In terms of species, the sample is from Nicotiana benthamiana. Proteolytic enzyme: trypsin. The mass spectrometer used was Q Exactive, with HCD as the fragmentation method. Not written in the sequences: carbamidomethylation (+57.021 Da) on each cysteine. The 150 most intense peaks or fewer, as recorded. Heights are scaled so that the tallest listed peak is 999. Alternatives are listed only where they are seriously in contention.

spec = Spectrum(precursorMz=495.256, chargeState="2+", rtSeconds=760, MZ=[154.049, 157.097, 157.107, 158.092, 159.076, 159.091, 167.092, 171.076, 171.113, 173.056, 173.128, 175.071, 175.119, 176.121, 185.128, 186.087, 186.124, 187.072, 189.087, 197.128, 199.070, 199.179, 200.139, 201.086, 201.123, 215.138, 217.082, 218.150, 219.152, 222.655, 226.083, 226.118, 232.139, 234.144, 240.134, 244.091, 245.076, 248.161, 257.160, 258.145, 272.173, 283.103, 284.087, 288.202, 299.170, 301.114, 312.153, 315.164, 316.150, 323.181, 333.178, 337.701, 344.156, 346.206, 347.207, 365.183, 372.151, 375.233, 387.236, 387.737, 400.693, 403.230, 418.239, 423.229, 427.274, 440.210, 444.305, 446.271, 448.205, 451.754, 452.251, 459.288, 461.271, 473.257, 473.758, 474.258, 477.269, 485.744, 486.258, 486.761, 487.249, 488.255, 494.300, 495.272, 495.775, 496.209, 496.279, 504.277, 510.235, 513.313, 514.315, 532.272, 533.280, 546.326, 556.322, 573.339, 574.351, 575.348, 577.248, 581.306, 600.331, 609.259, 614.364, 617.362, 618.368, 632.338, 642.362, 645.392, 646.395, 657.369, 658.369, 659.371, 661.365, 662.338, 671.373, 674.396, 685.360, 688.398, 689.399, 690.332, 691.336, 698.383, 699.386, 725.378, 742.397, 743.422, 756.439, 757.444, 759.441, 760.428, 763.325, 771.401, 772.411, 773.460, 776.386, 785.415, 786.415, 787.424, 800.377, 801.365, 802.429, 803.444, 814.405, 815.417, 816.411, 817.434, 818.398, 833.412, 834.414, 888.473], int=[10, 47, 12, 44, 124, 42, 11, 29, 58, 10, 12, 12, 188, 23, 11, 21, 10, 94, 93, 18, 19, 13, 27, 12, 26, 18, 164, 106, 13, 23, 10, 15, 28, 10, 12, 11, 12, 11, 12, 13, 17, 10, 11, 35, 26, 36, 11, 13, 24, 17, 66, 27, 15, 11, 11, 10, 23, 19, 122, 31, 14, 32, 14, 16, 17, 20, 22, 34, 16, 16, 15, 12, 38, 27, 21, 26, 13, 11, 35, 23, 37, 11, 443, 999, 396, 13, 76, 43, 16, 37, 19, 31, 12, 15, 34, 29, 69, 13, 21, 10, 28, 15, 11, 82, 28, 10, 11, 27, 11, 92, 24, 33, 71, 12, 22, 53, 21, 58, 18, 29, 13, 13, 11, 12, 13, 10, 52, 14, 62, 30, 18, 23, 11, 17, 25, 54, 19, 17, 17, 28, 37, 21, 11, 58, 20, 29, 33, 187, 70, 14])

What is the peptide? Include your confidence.
GVGDSQASIR 99%

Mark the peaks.
157.097 (b(2)), 157.107 (y(1)-H2O), 158.092 (y(1)-NH3), 175.119 (y(1)), 176.121 (y(1) M+1), 186.124 (a(3)), 288.202 (y(2)), 375.233 (y(3)), 446.271 (y(4)), 556.322 (y(5)-H2O), 661.365 (y(6)), 776.386 (y(7)), 833.412 (y(8)), 834.414 (y(8) M+1)

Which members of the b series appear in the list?
b2.